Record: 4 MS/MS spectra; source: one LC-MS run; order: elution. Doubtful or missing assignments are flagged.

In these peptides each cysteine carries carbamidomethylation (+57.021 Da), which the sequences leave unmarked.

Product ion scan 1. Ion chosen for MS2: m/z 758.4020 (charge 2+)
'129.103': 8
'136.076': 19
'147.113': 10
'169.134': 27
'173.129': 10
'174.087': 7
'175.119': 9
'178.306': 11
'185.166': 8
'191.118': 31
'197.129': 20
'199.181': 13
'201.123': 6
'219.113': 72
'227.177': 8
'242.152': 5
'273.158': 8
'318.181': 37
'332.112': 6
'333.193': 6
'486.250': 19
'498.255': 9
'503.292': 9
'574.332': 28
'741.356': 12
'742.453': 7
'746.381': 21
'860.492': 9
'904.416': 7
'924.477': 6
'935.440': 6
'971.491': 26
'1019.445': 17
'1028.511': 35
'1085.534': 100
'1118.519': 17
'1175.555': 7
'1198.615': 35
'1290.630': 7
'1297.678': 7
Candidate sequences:
- AFVIGGPQGDAGLTGR (very strong)
Peak annotations:
m/z 1085.53: y12
m/z 219.11: b2
m/z 318.18: b3
m/z 1028.51: y11
m/z 1198.62: y13
m/z 191.12: a2
m/z 574.33: y6
m/z 971.49: y10
m/z 746.38: y8
m/z 486.25: y10++
m/z 175.12: y1
m/z 503.29: y5
m/z 1297.68: y14
m/z 333.19: y3
m/z 242.15: internal AGL

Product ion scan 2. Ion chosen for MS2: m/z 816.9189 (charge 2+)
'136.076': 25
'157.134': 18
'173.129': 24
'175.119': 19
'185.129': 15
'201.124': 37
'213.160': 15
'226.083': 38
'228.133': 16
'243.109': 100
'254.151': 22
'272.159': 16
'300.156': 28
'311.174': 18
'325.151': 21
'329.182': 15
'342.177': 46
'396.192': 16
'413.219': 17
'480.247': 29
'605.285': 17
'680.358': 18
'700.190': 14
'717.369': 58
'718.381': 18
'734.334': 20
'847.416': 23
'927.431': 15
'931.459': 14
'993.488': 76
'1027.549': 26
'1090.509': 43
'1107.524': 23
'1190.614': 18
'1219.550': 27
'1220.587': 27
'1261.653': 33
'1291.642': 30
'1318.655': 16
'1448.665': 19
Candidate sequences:
- NQVALNPTN(+0.98)TVFDAK (strong)
Peak annotations:
m/z 243.11: b2
m/z 993.49: y9
m/z 342.18: b3
m/z 1090.51: y10-NH3
m/z 226.08: b2-NH3
m/z 201.12: y2-NH3
m/z 1291.64: y12
m/z 480.25: y4
m/z 1107.52: y10
m/z 325.15: b3-NH3
m/z 157.13: internal AL-CO
m/z 680.36: y6
m/z 413.22: b4
m/z 228.13: internal QV
m/z 396.19: b4-NH3
m/z 185.13: internal AL

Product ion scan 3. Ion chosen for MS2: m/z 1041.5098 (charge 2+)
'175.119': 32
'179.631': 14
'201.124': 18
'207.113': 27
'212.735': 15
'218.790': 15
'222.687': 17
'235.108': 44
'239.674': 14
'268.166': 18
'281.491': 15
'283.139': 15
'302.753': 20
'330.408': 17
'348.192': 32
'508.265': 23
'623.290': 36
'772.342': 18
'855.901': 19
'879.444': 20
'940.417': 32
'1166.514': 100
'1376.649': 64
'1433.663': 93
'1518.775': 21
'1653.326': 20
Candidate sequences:
- AYIATQGPLPETESDFWR at M+1 (very strong)
Peak annotations:
m/z 1166.51: y9
m/z 1433.66: y12
m/z 1376.65: y11
m/z 235.11: b2
m/z 623.29: y4
m/z 348.19: b3
m/z 940.42: y7
m/z 175.12: y1
m/z 207.11: a2
m/z 508.27: y3
m/z 268.17: internal GPL
m/z 283.14: internal QGP

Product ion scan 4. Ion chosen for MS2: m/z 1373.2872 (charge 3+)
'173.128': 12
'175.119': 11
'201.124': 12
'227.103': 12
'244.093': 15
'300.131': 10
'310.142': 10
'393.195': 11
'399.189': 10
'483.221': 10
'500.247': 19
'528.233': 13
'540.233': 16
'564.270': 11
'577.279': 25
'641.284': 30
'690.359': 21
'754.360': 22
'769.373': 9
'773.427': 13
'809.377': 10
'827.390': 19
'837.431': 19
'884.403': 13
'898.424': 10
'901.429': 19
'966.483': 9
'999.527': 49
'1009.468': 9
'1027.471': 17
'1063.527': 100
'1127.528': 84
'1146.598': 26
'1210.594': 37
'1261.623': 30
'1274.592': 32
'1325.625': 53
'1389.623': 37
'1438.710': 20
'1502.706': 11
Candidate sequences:
- SLGQNPTEAELQDM(+15.99)INEVDADGNGTIDFPEFLTM(+31.99)MAR (very weak)
- SLGQNPTEAELQDM(+15.99)INEVDADGNGTIDFPEFLTMM(+31.99)AR (very weak)
Same sequence; the site is what is uncertain.
Peak annotations (first sequence):
m/z 1127.53: y9
m/z 1389.62: y11
m/z 1274.59: y10
m/z 641.28: y5
m/z 754.36: y6
m/z 901.43: y7
m/z 500.25: b5
m/z 827.39: b8
m/z 1027.47: b10
m/z 540.23: y4
m/z 244.09: internal QD
m/z 884.40: y7-NH3
m/z 528.23: internal PTEAE
m/z 173.13: a2
m/z 201.12: b2
m/z 227.10: internal PE
m/z 1502.71: y12
m/z 564.27: y9++
m/z 175.12: y1
m/z 483.22: b5-NH3
m/z 399.19: internal PTEA
m/z 300.13: internal GQN
m/z 898.42: b9
m/z 809.38: b8-H2O

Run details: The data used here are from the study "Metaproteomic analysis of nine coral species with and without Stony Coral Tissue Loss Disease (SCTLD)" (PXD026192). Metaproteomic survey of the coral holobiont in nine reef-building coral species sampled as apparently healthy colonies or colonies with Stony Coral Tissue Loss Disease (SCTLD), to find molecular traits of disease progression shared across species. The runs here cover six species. Enzymatic digestion was performed using trypsin. Spectra were acquired on Orbitrap Fusion Lumos.